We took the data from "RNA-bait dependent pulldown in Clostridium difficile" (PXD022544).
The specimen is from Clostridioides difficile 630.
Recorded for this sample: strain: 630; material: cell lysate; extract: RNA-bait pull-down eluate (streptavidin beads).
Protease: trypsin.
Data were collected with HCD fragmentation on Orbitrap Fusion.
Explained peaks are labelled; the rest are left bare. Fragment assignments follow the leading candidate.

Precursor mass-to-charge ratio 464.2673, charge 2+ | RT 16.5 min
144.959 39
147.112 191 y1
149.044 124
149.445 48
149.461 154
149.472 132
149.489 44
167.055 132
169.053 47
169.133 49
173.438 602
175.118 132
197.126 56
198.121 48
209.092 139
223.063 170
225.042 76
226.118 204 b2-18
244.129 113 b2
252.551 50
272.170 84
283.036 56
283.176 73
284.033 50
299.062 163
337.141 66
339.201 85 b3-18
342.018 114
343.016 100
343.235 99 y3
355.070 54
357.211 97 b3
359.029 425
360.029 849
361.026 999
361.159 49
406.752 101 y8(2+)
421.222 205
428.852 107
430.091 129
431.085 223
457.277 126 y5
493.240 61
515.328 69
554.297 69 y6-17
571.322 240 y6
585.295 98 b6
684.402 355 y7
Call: DKLNGGPVK
Certainty: 99%
Calculated monoisotopic mass: 926.5185 Da | Precursor mass error: +1.6 ppm | Share of listed intensity explained: 23% | Bonds covered: 6 of 8 | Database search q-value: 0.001 | Measured neutral mass: 926.520 Da